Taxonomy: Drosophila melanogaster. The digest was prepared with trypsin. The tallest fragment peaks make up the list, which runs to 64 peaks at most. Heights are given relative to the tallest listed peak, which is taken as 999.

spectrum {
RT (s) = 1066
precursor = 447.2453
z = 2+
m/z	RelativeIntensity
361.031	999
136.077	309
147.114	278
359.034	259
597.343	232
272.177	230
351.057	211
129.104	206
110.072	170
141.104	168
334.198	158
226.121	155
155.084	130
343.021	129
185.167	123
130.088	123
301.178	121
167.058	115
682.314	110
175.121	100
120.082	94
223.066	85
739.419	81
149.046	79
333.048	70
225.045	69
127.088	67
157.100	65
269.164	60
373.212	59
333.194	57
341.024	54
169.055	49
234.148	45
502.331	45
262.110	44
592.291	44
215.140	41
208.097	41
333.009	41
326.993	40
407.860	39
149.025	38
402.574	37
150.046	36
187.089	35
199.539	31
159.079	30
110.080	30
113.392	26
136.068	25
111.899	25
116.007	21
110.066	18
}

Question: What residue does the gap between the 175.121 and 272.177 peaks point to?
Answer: Observed 97.056, residue mass 97.053, matched to proline (P).

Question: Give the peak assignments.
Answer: {"y1 +R": 175.121, "y2 +P": 272.177, "y5 +PVE": 597.343, "y7 +AA": 739.419, "b2 +GP": 155.084, "b3 +A": 226.121, "a2": 127.088}

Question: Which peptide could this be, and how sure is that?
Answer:
1) GPAAPVEPR (0.95)

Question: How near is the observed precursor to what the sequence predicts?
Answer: Referenced to the computed m/z of 447.2456, the error is -0.7 ppm.